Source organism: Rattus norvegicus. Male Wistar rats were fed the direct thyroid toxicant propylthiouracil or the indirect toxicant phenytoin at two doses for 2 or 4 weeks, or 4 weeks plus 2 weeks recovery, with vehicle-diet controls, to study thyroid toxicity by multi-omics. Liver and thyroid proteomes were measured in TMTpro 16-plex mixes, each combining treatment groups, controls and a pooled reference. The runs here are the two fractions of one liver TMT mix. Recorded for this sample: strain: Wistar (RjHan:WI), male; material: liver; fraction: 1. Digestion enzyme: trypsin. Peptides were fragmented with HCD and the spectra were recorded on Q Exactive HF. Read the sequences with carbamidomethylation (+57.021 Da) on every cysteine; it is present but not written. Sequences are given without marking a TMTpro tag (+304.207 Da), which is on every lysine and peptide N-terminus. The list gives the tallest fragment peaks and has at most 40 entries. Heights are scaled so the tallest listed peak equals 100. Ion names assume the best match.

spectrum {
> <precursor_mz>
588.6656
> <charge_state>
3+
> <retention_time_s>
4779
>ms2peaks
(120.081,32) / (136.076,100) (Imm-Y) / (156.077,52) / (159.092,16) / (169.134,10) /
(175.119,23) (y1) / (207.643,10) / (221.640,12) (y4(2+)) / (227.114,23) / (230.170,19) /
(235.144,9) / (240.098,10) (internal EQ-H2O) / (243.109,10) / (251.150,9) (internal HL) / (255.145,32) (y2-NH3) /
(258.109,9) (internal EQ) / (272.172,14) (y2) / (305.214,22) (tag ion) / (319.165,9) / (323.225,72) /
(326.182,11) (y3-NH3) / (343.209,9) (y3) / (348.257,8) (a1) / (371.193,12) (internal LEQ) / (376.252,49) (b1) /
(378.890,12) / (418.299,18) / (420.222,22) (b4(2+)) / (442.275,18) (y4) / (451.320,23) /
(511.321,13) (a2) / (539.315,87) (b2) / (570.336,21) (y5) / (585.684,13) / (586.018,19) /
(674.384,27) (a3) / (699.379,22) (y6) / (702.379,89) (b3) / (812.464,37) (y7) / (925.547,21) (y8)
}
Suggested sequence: AYYHLLEQVAPR
How sure: secure, 99%
Modifications: only the fixed ones | Molecular formula: C76[13C]7H127N19[15N]2O21 | Monoisotopic mass: 1762.9691 Da | Precursor neutral mass: 1762.975 Da | Order not fixed by the main ion series: none